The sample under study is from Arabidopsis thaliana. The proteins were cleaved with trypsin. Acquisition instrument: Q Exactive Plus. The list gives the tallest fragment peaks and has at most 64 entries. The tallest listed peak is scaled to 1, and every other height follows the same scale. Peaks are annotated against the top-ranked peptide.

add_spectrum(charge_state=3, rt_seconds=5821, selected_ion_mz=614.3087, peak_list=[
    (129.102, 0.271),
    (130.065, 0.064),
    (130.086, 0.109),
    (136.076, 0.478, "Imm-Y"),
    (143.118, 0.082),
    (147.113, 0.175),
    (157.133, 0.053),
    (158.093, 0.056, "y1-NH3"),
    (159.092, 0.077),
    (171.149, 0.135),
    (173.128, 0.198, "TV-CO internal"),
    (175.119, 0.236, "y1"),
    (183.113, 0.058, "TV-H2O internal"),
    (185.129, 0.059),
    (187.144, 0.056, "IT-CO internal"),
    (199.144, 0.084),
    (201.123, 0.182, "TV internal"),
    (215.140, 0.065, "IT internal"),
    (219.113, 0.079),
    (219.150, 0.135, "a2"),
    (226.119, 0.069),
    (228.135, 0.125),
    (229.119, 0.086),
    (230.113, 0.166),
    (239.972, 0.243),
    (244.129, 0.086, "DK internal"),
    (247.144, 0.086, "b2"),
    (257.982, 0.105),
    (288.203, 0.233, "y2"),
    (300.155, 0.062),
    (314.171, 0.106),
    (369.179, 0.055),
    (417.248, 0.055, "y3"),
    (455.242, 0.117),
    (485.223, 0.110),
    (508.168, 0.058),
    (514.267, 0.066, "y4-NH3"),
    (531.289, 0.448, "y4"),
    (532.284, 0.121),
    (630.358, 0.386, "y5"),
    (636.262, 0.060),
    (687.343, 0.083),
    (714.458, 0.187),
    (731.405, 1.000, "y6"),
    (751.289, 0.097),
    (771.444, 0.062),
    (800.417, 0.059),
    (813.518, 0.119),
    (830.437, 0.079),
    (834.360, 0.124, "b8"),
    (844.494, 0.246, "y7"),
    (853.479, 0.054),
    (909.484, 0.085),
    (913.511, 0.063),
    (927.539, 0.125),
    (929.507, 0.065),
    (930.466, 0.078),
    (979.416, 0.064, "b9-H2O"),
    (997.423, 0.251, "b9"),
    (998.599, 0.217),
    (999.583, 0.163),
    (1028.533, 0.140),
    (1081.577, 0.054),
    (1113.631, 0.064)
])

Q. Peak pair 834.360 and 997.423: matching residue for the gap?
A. Difference 163.063, in line with tyrosine (Y) (residue mass 163.063).

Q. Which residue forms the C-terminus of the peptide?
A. Arginine, R.

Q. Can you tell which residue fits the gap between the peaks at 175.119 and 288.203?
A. Between the peaks lies a gap of 113.084, matching leucine or isoleucine (L/I), for which the residue mass is 113.084.

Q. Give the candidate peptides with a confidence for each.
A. VFDKN[Deamidated]GDGYITVNELR, 0.90

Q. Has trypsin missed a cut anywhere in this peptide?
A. n = 1; after K4.

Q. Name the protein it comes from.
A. Calmodulin-like protein 12 (CML12, P25071), residues 198 to 213 (shared; other genes: 3).

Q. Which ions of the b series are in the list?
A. b2, b8 and b9.